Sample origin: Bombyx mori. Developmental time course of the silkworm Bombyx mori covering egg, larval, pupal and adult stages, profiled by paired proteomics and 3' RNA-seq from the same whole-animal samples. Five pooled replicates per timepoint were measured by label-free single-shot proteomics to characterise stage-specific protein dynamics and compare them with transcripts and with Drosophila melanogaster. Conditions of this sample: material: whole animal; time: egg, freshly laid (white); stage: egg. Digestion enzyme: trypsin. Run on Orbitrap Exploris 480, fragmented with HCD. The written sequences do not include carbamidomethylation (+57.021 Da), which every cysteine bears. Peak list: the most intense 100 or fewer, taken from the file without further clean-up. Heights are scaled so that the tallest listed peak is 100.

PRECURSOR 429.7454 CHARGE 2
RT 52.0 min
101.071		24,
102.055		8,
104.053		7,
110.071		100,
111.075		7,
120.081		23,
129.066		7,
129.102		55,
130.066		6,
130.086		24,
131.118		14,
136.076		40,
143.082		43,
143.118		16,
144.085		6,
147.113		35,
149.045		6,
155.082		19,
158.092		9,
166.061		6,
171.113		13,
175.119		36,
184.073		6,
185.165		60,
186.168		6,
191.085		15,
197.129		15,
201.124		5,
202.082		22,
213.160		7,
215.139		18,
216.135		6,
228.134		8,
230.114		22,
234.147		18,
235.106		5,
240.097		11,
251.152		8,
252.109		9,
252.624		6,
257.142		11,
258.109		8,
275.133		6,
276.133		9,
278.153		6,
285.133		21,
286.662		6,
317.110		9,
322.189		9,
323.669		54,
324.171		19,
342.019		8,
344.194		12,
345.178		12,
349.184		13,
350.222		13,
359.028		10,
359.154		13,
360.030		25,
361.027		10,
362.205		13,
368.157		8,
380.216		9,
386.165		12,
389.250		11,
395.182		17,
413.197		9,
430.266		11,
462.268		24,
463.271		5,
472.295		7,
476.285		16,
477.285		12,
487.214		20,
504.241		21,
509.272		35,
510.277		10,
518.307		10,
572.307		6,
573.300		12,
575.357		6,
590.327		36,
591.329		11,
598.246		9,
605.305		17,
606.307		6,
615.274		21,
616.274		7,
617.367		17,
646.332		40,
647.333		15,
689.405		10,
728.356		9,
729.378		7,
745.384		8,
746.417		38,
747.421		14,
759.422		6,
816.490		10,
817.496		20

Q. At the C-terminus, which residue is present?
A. The residue is lysine (K).

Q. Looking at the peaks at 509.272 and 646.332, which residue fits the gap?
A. The step is 137.060; histidine (H) has residue mass 137.059 and matches it.

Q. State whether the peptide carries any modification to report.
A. No modification to report.

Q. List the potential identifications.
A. VIHFQSK
Assignment confidence: 99%
Next best: none

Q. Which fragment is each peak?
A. imm Q (101.071), imm H (110.071), imm H iso1 (111.075), imm F (120.081), y1-H2O+ (129.102), y1-NH3+ (130.086), y1+ (147.113), a2+ (185.165), a2+ iso1 (186.168), b2+ (213.160), y2-H2O+ (216.135), y2+ (234.147), y5++ (323.669), y5++ iso1 (324.171), y3-H2O+ (344.194), y3-NH3+ (345.178), b3+ (350.222), y3+ (362.205), y6++ (380.216), internal HFQ (413.197), y4+ (509.272), y4+ iso1 (510.277), y5+ (646.332), y5+ iso1 (647.333), y6+ (759.422)

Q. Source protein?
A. Vitellogenin (VG, Q27309), residues 952 to 958; the same sequence is also encoded elsewhere (other genes: 1).

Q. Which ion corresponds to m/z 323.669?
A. m/z 323.669 corresponds to y5++, i.e. the last 5 residues (HFQSK), charge 2+.